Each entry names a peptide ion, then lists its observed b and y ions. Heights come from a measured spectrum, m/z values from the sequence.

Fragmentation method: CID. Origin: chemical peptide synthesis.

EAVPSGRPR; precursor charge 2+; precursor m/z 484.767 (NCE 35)
175.119 182 [y1]
201.087 1505 [b2]
243.151 35 [y4++]
272.172 780 [y2]
286.667 45 [y5++]
300.155 296 [b3]
335.193 9999 [y6++]
384.727 1827 [y7++]
397.208 36 [b4]
420.246 3320 [y8++]
428.273 91 [y3]
541.262 26 [b6]
572.326 387 [y5]
669.379 5273 [y6]
697.363 585 [b7]
768.448 86 [y7]
794.416 180 [b8]
839.485 3 [y8]

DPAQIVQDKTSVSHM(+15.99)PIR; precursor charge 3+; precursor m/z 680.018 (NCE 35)
193.132 3 [y3++]
213.087 102 [b2]
284.124 351 [b3]
288.203 56 [y2]
335.179 147 [y5++]
378.695 121 [y6++]
385.256 342 [y3]
412.183 607 [b4]
428.229 103 [y7++]
471.745 138 [y8++]
498.261 71 [b9++]
522.269 205 [y9++]
525.267 713 [b5]
532.291 310 [y4]
586.316 684 [y10++]
592.301 180 [b11++]
624.335 380 [b6]
641.836 9999 [b12++]
643.830 755 [y11++]
669.350 681 [y5]
685.352 19 [b13++]
707.859 480 [y12++]
752.394 137 [b7]
753.881 141 [b14++]
756.382 492 [y6]
757.393 2768 [y13++]
813.935 2571 [y14++]
827.399 344 [b15++]
855.451 197 [y7]
867.421 202 [b8]
875.925 119 [b16++]
932.467 314 [b17++]
942.483 130 [y8]
962.009 37 [y17++]
995.516 38 [b9]
1043.530 131 [y9]
1096.563 81 [b10]
1171.625 33 [y10]
1183.595 65 [b11]
1282.664 50 [b12]
1286.652 23 [y11]
1369.696 55 [b13]
1653.790 2 [b15]

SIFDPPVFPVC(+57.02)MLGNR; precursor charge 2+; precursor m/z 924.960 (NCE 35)
346.183 1374 [y3]
348.192 264 [b3]
459.267 592 [y4]
463.219 1276 [b4]
547.268 40 [y9++]
560.271 1008 [b5]
590.308 731 [y5]
657.324 93 [b6]
750.339 1737 [y6]
756.393 7695 [b7]
849.407 922 [y7]
881.444 2077 [y15++]
903.461 8988 [b8]
946.460 9999 [y8]
1000.514 211 [b9]
1093.528 6782 [y9]
1099.582 940 [b10]
1192.597 53 [y10]
1259.613 1488 [b11]
1289.649 2125 [y11]
1386.702 2588 [y12]
1501.729 79 [y13]
1503.737 1262 [b13]

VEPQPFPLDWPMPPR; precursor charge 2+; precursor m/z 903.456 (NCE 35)
272.172 16 [y2]
326.171 16 [b3]
369.224 132 [y3]
454.230 87 [b4]
500.265 31 [y4]
506.258 51 [y8++]
551.282 17 [b5]
597.318 173 [y5]
628.318 46 [y10++]
676.845 299 [y11++]
698.351 204 [b6]
740.874 114 [y12++]
783.397 673 [y6]
789.400 9999 [y13++]
795.404 315 [b7]
853.922 143 [y14++]
898.424 7 [y7]
908.488 8 [b8]
1011.508 27 [y8]
1023.515 338 [b9]
1108.561 368 [y9]
1209.594 120 [b10]
1255.629 63 [y10]
1306.647 19 [b11]
1352.682 1322 [y11]
1437.687 186 [b12]
1480.741 13 [y12]
1534.740 7 [b13]
1577.793 71 [y13]
1631.793 79 [b14]
1706.836 3 [y14]

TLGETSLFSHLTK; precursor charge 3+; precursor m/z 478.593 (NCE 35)
147.113 128 [y1]
181.126 41 [y3++]
215.139 1106 [b2]
248.160 78 [y2]
272.160 168 [b3]
293.171 401 [y5++]
361.245 88 [y3]
401.203 341 [b4]
423.248 355 [y7++]
466.764 862 [y8++]
498.303 37 [y4]
502.251 51 [b5]
517.287 277 [y9++]
537.267 58 [b10++]
581.809 303 [y10++]
585.336 362 [y5]
589.283 1234 [b6]
593.809 167 [b11++]
610.320 9999 [y11++]
644.333 258 [b12++]
666.862 365 [y12++]
702.367 998 [b7]
732.404 271 [y6]
849.435 561 [b8]
932.520 17 [y8]
936.467 9 [b9]
1033.568 11 [y9]
1073.526 24 [b10]

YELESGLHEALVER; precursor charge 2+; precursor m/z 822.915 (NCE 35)
293.113 1604 [b2]
304.162 794 [y2]
403.230 1516 [y3]
406.197 9965 [b3]
427.230 678 [y7++]
465.222 61 [b8++]
483.772 206 [y8++]
512.283 584 [y9++]
516.314 1722 [y4]
535.240 464 [b4]
555.799 1944 [y10++]
565.262 271 [b10++]
587.351 4599 [y5]
620.320 2018 [y11++]
621.804 132 [b11++]
671.338 536 [b12++]
676.862 8290 [y12++]
679.293 657 [b6]
716.394 5629 [y6]
741.383 1377 [y13++]
792.377 2324 [b7]
853.453 9999 [y7]
929.436 2505 [b8]
966.537 1863 [y8]
1023.558 5668 [y9]
1058.479 3213 [b9]
1110.590 7470 [y10]
1129.516 2400 [b10]
1239.633 5883 [y11]
1242.600 2064 [b11]
1341.668 1116 [b12]
1352.717 1587 [y12]
1470.711 2890 [b13]
1481.759 52 [y13]

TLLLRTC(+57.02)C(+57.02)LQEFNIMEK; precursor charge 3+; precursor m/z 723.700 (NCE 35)
204.102 17 [y3++]
215.139 478 [b2]
276.155 752 [y2]
299.208 177 [b5++]
317.665 124 [y5++]
328.223 536 [b3]
391.199 321 [y6++]
407.196 911 [y3]
429.747 155 [b7++]
441.307 413 [b4]
509.762 676 [b8++]
519.750 517 [y8++]
520.280 2231 [y4]
566.304 1476 [b9++]
576.292 735 [y9++]
597.408 978 [b5]
630.334 2900 [b10++]
634.323 1106 [y5]
656.307 710 [y10++]
694.855 2217 [b11++]
698.456 713 [b6]
736.323 152 [y11++]
768.389 770 [b12++]
781.391 2387 [y6]
825.411 677 [b13++]
858.487 566 [b7]
864.897 1210 [y13++]
881.953 1289 [b14++]
910.434 2636 [y7]
921.439 3144 [y14++]
947.473 1337 [b15++]
977.981 9999 [y15++]
1011.994 1681 [b16++]
1018.517 487 [b8]
1034.523 432 [y16++]
1038.492 2204 [y8]
1131.601 686 [b9]
1151.577 343 [y9]
1259.660 86 [b10]
1311.607 66 [y10]
1388.703 36 [b11]

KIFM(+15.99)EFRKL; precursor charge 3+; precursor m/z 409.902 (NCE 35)
132.102 372 [y1]
195.131 8 [b3++]
208.653 28 [y3++]
242.186 177 [b2]
260.197 190 [y2]
268.649 61 [b4++]
282.187 4489 [y4++]
333.170 31 [b5++]
346.708 37 [y5++]
406.704 28 [b6++]
416.298 274 [y3]
420.226 326 [y6++]
484.755 660 [b7++]
493.760 5688 [y7++]
536.290 50 [b4]
550.302 9999 [y8++]
563.366 288 [y4]
665.333 580 [b5]
692.409 312 [y5]
839.444 74 [y6]
968.502 35 [b7]
986.513 13 [y7]

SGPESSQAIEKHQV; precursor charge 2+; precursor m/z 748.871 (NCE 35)
242.114 133 [b3]
246.145 310 [y2]
371.156 583 [b4]
383.204 2030 [y3]
458.188 354 [b5]
511.299 1946 [y4]
520.280 88 [y9++]
545.220 520 [b6]
563.796 691 [y10++]
626.302 576 [b12++]
628.318 74 [y11++]
640.341 3000 [y5]
673.279 519 [b7]
676.844 2291 [y12++]
690.331 9999 [b13++]
705.355 517 [y13++]
753.425 127 [y6]
824.462 1445 [y7]
857.400 1159 [b9]
952.521 477 [y8]
986.443 1428 [b10]
1039.553 1355 [y9]
1114.537 628 [b11]
1126.585 1205 [y10]
1251.596 281 [b12]
1255.628 173 [y11]
1352.680 17 [y12]

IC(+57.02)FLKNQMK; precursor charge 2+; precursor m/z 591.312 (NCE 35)
274.122 2549 [b2]
278.153 411 [y2]
381.221 104 [y6++]
406.212 283 [y3]
421.190 2671 [b3]
452.739 340 [b7++]
454.755 1556 [y7++]
518.259 592 [b8++]
520.255 3183 [y4]
534.770 7963 [y8++]
648.350 3459 [y5]
662.369 240 [b5]
761.434 3547 [y6]
776.412 427 [b6]
904.471 945 [b7]
908.502 9999 [y7]
1035.511 1603 [b8]
1068.533 380 [y8]

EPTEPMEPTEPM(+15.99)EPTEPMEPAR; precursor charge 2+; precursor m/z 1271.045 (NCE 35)
457.193 248 [b4]
472.251 212 [y4]
554.246 63 [b5]
603.292 59 [y5]
652.286 305 [y11++]
685.286 1016 [b6]
700.345 3454 [y6]
765.334 37 [y13++]
814.329 1462 [b7]
829.387 460 [y7]
864.384 1274 [y15++]
911.382 70 [b8]
930.435 182 [y8]
994.426 287 [y17++]
1012.429 359 [b9]
1027.488 2732 [y9]
1042.952 2602 [y18++]
1107.474 488 [y19++]
1141.472 2370 [b10]
1156.530 283 [y10]
1238.525 100 [b11]
1303.566 160 [y11]
1385.560 430 [b12]
1400.618 9999 [y12]
1514.603 481 [b13]
1529.661 840 [y13]
1630.709 138 [y14]
1712.703 114 [b15]
1727.761 8119 [y15]
1841.746 441 [b16]
1856.804 649 [y16]
1938.798 24 [b17]
1987.845 67 [y17]

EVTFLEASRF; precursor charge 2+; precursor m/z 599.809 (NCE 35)
229.118 675 [b2]
305.153 119 [y5++]
322.187 1988 [y2]
330.166 503 [b3]
409.219 2751 [y3]
435.229 458 [y7++]
477.234 489 [b4]
480.257 5190 [y4]
485.753 1175 [y8++]
517.269 9999 [b9++]
535.287 42 [y9++]
590.318 3908 [b5]
609.299 6391 [y5]
719.361 1208 [b6]
722.383 3642 [y6]
790.398 1029 [b7]
869.452 1461 [y7]
877.430 821 [b8]
970.499 2585 [y8]
1033.531 5502 [b9]
1069.568 33 [y9]